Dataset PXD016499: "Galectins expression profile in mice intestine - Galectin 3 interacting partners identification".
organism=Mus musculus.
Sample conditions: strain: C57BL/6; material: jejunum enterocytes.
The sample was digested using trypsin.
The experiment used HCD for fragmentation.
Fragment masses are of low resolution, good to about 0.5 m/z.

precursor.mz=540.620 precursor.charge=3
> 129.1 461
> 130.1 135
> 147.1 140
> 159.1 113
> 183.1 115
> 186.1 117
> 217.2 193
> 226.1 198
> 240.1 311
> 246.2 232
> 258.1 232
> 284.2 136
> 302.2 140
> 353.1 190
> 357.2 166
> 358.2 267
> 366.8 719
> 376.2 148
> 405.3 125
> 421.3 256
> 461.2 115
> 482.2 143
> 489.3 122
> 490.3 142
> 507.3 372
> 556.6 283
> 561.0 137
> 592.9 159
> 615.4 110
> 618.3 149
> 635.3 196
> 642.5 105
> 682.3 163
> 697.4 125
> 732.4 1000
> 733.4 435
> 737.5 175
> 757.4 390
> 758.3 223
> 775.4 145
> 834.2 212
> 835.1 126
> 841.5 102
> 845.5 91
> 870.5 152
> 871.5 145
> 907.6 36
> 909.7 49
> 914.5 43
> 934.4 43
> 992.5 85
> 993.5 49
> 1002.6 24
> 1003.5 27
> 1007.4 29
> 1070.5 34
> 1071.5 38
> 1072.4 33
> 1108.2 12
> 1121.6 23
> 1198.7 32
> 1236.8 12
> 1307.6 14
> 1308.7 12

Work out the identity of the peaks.
147.1 [y1 +K], 376.2 [y4 +TAG], 507.3 [y5 +M], 635.3 [y6 +Q], 732.4 [y7 +P], 366.8 [y7 2+], 845.5 [y8 +I], 992.5 [y9 +F], 561.0 [y10 2+ +K], 682.3 [y12 2+ +IE], 258.1 [b2 +EQ], 775.4 [b6], 737.5 [b13 2+], 129.1 [y1-H2O], 489.3 [y5-H2O], 490.3 [y5-NH3], 618.3 [y6-NH3], 240.1 [b2-H2O], 353.1 [b3-H2O], 482.2 [b4-H2O], 757.4 [b6-H2O], 870.5 [b7-H2O], 186.1 [y2-H2O or b3 2+], 733.4 [y7 isotope], 993.5 [y9 isotope]

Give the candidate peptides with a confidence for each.
EQIEKFIPQMTAGK
ID confidence: confident